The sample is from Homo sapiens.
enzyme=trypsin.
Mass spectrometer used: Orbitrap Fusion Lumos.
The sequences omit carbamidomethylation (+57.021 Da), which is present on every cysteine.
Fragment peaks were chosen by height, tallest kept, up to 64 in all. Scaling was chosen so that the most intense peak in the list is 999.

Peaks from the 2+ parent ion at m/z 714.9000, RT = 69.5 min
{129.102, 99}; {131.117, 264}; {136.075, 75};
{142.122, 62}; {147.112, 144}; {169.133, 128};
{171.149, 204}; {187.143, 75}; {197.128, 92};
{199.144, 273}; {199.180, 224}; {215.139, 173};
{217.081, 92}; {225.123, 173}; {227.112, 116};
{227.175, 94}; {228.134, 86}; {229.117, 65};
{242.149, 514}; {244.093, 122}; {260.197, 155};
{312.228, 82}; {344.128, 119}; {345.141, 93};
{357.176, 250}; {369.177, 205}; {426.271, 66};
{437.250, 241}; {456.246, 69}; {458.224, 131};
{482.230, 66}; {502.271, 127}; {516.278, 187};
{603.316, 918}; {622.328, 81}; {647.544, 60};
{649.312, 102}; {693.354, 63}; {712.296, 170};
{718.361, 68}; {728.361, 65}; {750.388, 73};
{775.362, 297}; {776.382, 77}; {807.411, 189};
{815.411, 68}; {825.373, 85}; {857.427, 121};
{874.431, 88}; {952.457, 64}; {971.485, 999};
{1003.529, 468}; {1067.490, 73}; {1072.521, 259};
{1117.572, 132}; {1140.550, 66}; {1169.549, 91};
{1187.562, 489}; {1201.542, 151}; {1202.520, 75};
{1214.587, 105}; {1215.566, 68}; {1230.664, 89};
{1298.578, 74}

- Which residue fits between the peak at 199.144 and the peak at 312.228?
  The distance between the peaks is 113.084, which fits the residue mass of leucine or isoleucine (L/I), 113.084.

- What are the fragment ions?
  227.112 is y2 +HA | 437.250 is y4 +PL | 622.328 is y6 +GQ | 807.411 is y8 +NA | 1003.529 is y10 +PV | 502.271 is y10(2+) | 1117.572 is y11 +N | 1230.664 is y12 +L | 199.144 is b2 +VV | 312.228 is b3 +L | 426.271 is b4 +N | 171.149 is a2

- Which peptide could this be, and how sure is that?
  VVLNPVNAGQPLHA [confident]

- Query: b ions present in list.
  b2, b3 and b4.

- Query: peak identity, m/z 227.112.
  For m/z 227.112, the assignment is y2: the last 2 residues (HA), charge 1+.

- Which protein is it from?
  Inositol 1,4,5-trisphosphate-gated calcium channel ITPR1 (ITPR1, Q14643), residues 182 to 195.